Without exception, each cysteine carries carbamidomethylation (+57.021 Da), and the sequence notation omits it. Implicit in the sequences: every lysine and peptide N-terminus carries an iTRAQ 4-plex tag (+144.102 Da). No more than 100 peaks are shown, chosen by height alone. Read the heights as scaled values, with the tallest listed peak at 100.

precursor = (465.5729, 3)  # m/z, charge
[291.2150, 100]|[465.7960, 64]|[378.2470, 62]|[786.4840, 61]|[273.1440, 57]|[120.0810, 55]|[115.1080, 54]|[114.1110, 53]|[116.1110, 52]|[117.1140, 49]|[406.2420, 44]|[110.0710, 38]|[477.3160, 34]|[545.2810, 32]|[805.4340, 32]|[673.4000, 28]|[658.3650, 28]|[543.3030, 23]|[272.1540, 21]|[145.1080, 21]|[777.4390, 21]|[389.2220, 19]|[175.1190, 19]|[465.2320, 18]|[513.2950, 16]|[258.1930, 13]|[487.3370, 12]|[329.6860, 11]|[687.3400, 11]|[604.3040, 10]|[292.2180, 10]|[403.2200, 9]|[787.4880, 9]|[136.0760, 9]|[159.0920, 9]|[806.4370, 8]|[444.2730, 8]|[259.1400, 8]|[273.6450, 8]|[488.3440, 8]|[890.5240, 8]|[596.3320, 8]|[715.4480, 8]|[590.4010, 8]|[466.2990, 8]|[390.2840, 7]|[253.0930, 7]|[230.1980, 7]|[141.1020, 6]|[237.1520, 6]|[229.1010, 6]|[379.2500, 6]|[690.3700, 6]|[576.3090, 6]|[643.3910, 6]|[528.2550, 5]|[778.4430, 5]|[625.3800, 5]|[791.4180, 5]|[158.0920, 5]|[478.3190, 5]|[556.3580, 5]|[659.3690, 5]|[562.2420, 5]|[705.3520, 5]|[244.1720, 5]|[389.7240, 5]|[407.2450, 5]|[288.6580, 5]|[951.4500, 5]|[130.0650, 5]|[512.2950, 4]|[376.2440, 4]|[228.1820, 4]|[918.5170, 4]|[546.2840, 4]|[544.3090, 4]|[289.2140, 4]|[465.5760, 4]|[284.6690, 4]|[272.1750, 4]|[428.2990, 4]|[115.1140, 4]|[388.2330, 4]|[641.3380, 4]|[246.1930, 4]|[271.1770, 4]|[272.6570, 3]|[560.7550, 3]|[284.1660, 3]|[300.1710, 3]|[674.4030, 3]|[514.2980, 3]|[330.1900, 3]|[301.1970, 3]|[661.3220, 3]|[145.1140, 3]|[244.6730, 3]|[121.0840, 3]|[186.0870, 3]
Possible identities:
1) LWCTFHDK - secure, 99%
PTMs: only the fixed ones
Elemental formula: C59[13C]6H95N15[15N]2O15S
Calculated monoisotopic mass: 1393.7056 Da
Error: -6.3 ppm
Matched intensity: 44%
Bonds covered: 7 of 7
Source protein: Aldo-keto reductase family 1 member B1 (Akr1b1, P45376)
Protein positions: 79-86
Organism: Mus musculus
Measured neutral mass: 1393.697 Da
Peaks accounted for: 291.2150 = y_1, 120.0810 = F immonium, 115.1080 = reporter, 114.1110 = reporter, 116.1110 = reporter, 117.1140 = reporter, 406.2420 = y_2, 110.0710 = H immonium, 543.3030 = y_3, 272.1540 = y_3(2+), 145.1080 = cleaved tag, 258.1930 = b_1, 687.3400 = b_4-18, 604.3040 = b_3, 292.2180 = y_1 iso1, 159.0920 = W immonium, 444.2730 = b_2, 230.1980 = a_1, 690.3700 = y_4, 576.3090 = a_3, 791.4180 = y_5, 705.3520 = b_4, 407.2450 = y_2 iso1, 951.4500 = y_6, 544.3090 = y_3 iso1, 465.5760 = prec(3+), 115.1140 = reporter, 388.2330 = y_2-18, 272.6570 = y_3(2+) iso1, 560.7550 = y_7-17(2+), 121.0840 = F immonium iso1

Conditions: The sample comes from Mus musculus. Conditions of this sample: material: sperm; itraq mix: Cmtm4 knockout and wild type. Proteolytic enzyme: trypsin. What were the spectra measured on? Q Exactive.